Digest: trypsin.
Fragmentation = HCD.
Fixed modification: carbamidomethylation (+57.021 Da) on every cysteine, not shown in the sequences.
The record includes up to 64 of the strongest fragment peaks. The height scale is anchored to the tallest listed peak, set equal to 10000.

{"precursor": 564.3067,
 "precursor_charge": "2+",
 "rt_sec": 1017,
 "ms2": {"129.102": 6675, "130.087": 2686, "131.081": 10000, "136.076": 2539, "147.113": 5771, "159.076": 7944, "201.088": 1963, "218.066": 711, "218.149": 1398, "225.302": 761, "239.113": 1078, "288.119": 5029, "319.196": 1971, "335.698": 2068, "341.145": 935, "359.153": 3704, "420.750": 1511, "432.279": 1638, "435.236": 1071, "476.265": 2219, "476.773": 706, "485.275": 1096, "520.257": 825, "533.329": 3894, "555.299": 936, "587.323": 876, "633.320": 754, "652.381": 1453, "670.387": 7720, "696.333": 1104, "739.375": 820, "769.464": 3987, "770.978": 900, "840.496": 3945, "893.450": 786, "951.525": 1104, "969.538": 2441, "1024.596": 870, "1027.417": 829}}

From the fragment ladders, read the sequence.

A precursor at m/z 564.3067 with charge 2+ means a neutral mass of 1126.599 Da.

y series, reading in from the C-terminus, initial value water plus a proton (19.018):
y1 147.113: +128.095 = K
y2 218.149: +71.036 = A
y3 319.196: +101.047 = T
y4 432.279: +113.083 = L/I
y5 533.329: +101.050 = T
y6 670.387: +137.058 = H
y7 769.464: +99.077 = V
y8 840.496: +71.032 = A
y9 969.538: +129.042 = E
Interval from the last y ion to the full peptide (MH+): 158.07 = possibly A + S, or G + T

From a start of one proton (1.007), the b ions read from the N-terminal end:
b2 159.076: +158.069 = possibly A + S, or G + T
b3 288.119: +129.043 = E
b4 359.153: +71.034 = A
b? 696.333: +337.180 = a stretch that the mass alone does not identify

So far the sequence reads (158.069 Da)EAVHTLTAK, with masses in place of the unread parts. Read L as L or I.

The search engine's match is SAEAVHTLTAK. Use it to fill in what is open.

- SA: calculated 158.069, observed 158.069
Whole peptide: calculated 1126.598 Da, measured 1126.599.

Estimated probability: 99%
Peak identities:
y1-H2O+: 129.10
y1-NH3+: 130.09
a2+: 131.08
y1+: 147.11
b2+: 159.08
int AE: 201.09
y2+: 218.15
int HT: 239.11
b3+: 288.12
y3+: 319.20
y6++: 335.70
b4-H2O+: 341.15
b4+: 359.15
y8++: 420.75
y4+: 432.28
y9-H2O++: 476.27
y9++: 485.28
y5+: 533.33
p-H2O++: 555.30
y6-H2O+: 652.38
y6+: 670.39
b7+: 696.33
y7+: 769.46
y8+: 840.50
y9-H2O+: 951.53
y9+: 969.54